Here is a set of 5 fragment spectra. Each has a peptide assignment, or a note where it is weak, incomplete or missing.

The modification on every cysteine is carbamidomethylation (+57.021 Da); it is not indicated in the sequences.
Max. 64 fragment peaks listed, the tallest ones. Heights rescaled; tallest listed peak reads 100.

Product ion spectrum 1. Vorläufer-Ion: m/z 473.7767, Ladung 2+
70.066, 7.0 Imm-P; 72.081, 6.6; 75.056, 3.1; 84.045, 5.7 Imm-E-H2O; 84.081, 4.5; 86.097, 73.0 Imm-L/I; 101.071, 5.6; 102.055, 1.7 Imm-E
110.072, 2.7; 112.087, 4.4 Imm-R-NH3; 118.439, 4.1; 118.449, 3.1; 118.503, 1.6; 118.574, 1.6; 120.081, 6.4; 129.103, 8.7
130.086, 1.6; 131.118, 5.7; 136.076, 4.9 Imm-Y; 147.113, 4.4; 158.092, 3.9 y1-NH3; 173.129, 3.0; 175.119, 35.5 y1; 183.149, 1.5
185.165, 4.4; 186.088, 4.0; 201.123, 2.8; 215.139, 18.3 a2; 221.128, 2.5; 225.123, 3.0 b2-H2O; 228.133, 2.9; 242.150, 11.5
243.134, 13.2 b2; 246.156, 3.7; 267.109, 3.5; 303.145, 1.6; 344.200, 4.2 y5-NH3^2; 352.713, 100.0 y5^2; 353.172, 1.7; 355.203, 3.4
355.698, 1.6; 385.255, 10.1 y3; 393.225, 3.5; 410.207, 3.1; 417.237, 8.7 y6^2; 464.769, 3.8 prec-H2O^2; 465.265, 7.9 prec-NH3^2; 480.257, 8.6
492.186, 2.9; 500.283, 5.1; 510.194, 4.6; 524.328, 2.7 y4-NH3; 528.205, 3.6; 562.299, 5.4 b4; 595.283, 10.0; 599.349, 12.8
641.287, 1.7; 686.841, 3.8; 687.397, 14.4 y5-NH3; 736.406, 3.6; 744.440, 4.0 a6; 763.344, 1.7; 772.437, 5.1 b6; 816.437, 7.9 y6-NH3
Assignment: IEYRPIR (75%)
Measured neutral mass: 945.539 Da

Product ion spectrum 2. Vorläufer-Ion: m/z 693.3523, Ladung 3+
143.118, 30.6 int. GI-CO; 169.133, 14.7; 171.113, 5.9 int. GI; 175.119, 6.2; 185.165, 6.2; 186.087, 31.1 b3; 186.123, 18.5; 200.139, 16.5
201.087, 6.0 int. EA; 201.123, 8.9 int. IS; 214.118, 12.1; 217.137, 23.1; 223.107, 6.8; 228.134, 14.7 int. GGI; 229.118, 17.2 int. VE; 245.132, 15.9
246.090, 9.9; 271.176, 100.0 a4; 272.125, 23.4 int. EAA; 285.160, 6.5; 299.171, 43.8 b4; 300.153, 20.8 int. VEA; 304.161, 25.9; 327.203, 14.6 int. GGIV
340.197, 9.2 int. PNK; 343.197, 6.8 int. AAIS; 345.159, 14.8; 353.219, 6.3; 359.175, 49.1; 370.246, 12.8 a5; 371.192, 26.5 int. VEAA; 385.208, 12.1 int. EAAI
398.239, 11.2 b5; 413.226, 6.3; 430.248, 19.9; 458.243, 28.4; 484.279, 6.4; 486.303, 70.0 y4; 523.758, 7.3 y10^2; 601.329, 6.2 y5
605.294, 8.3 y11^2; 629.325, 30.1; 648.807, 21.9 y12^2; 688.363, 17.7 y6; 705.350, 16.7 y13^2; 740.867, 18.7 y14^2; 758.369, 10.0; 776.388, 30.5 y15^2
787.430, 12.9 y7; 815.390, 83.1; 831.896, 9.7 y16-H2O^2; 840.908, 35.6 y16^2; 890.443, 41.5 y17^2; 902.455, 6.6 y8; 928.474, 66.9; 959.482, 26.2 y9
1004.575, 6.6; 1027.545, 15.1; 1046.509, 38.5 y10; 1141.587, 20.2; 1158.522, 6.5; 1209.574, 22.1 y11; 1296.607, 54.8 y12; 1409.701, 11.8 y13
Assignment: AGGIVEAAISYSGDVSDPNKK (99%)
Modifications: none | Calculated mass: 2077.0328 Da | Explained intensity: 62% | Measured neutral mass: 2077.035 Da
Probable second peptide in the scan: IMNVIGEPIDER (2+), giving y1 175.119, b2 245.132, y2 304.161, b3 359.175, b4 458.243, y5 629.325, y6 758.369, y7 815.390, y8 928.474, y9 1027.545, y10 1141.587

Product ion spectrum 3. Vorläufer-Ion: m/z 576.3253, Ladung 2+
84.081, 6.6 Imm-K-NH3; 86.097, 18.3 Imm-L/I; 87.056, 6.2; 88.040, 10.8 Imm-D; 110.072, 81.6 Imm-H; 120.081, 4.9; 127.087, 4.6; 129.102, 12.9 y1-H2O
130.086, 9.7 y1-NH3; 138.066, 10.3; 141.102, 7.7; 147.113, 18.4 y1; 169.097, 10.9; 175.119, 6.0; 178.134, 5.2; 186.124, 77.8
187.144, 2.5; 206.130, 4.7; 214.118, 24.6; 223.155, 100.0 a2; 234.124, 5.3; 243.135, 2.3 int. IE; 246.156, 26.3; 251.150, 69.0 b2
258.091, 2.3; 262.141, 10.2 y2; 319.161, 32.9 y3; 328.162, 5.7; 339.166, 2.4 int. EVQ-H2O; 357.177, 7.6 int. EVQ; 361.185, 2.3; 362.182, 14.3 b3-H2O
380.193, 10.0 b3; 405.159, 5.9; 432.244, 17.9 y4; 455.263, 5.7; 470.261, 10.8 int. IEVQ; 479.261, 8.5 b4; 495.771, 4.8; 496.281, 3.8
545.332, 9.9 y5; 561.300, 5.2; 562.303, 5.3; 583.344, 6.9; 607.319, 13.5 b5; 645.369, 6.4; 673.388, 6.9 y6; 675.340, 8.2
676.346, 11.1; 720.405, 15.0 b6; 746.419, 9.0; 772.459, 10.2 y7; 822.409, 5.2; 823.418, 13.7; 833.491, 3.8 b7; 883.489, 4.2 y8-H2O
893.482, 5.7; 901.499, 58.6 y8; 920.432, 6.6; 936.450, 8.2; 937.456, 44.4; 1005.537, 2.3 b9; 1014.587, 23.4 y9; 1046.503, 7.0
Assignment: HIEVQLLGDK (99%)
Modifications: none | Calculated mass: 1150.6346 Da | Explained intensity: 62% | Measured neutral mass: 1150.636 Da
Probable second peptide in the scan: NVNFNSLDAR (2+), giving y1 175.119, b2 214.118, y2 246.156, b3 328.162, y3 361.185, y5 561.300, y6 675.340, y7 822.409, y8 936.450

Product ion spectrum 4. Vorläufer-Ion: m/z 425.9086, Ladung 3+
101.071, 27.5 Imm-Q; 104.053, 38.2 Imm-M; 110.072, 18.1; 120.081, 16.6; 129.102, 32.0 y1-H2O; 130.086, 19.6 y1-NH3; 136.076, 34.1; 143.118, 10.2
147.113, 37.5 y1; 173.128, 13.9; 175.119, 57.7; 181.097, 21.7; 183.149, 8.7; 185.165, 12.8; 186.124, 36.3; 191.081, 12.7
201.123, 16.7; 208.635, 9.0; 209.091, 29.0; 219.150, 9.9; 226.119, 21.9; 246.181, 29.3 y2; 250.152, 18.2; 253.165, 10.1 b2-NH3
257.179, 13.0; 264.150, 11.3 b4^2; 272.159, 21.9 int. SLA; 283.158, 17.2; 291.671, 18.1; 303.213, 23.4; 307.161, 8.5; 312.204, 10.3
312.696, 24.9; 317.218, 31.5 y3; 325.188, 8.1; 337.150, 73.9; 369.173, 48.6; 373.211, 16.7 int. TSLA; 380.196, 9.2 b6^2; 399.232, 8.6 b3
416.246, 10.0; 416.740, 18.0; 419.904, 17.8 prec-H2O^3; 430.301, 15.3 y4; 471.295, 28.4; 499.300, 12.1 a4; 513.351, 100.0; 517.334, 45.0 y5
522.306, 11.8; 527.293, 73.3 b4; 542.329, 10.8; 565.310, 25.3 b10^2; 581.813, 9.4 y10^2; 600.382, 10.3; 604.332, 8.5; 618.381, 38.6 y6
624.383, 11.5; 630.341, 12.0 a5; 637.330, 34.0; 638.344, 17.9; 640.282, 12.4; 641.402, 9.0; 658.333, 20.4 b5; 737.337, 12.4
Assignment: IREQMTSLAVK (99%)
Modifications: none | Calculated mass: 1274.7017 Da | Explained intensity: 39% | Measured neutral mass: 1274.704 Da

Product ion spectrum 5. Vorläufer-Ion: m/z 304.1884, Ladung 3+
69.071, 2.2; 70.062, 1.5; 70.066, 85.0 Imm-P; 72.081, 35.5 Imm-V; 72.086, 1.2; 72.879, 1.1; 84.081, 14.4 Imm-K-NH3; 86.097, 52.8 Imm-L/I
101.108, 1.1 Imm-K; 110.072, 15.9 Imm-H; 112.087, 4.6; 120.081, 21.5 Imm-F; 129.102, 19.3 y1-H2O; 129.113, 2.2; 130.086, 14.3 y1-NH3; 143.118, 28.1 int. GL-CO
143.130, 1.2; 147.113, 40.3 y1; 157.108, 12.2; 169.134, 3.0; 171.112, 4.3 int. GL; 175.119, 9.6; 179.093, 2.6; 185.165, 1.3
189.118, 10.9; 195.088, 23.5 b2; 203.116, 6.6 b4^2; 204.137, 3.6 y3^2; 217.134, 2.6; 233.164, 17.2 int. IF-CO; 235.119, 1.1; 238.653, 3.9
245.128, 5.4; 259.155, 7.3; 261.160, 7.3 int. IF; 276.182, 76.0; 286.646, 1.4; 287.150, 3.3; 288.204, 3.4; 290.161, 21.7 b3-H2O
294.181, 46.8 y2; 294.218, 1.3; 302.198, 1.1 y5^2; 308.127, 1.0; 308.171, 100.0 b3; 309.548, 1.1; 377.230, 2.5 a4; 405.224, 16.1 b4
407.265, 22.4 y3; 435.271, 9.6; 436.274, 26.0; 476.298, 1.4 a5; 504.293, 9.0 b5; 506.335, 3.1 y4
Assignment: HGLPVIFK (99%)
Modifications: none | Calculated mass: 909.5436 Da | Explained intensity: 76% | Measured neutral mass: 909.543 Da

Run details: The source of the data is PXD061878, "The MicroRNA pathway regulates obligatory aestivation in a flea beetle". Derived from Psylliodes chrysocephalus. The protein sample was treated with trypsin for digestion. For these measurements the instrument was Q Exactive and fragmentation was done by HCD.